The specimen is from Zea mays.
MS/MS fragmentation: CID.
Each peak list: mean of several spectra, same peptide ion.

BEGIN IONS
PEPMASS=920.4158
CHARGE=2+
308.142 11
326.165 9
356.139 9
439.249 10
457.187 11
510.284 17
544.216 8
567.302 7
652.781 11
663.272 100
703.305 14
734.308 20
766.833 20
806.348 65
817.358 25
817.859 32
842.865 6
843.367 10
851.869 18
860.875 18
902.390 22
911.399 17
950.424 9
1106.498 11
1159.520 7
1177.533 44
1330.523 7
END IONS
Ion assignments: 308.142 [y3] | 326.165 [b3] | 356.139 [PEE internal] | 439.249 [b4] | 457.187 [PEET internal] | 510.284 [b5] | 544.216 [PEETS internal] | 567.302 [b6] | 663.272 [y6] | 734.308 [y7] | 766.833 [b15++] | 806.348 [y16++] | 817.358 [b16++] | 817.859 [b16++ iso1] | 851.869 [b17-H2O++] | 860.875 [b17++] | 911.399 [precursor-H2O++] | 1106.498 [b11] | 1159.520 [b12-H2O] | 1177.533 [b12] | 1330.523 [y13]
Top hit: IDPLAGEHDGTAPEETST, 0.99
Mods: none; Chemical formula: C76H118N20O33; Monoisotopic mass: 1838.8170 Da; Share of listed intensity explained: 86%; Bonds covered: 10 of 17